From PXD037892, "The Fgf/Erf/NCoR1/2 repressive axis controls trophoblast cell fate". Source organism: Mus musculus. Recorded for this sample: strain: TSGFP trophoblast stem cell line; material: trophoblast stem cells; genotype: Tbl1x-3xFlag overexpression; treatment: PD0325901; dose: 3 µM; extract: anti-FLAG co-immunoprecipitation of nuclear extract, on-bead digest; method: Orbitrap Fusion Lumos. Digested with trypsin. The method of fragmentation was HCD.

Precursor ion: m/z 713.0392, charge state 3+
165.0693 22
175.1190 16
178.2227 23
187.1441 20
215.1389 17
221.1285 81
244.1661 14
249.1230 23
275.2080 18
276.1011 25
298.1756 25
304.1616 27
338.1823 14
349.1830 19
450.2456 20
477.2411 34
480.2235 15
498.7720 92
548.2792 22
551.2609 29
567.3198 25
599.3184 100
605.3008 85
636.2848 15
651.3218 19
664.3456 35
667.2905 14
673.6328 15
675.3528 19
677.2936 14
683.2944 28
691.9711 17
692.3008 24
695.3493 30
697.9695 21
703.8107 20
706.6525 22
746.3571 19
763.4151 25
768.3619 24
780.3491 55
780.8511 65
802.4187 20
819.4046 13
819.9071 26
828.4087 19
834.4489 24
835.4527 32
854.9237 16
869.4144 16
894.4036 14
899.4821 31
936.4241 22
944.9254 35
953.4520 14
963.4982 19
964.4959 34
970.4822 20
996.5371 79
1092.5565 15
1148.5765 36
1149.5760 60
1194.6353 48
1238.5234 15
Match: LTTLAN[Deamidated]GEAAPTPPPDSEVKK, 85%
Molecular formula: C93H153N23O34 | Taxon: Mus musculus | Precursor neutral mass: 2136.096 Da | Residues whose order the peaks leave open: L1-T2, T3-L4, N6-A10, P11-T12, P14-V19
Peaks accounted for:
187.14 → a2+
215.14 → b2+
275.21 → y2+
298.18 → b3-H2O+
450.25 → y8++
498.77 → y9++
819.40 → y16++
819.91 → y16++ isotope
854.92 → y17++
899.48 → y8+
996.54 → y9+
1194.64 → y11+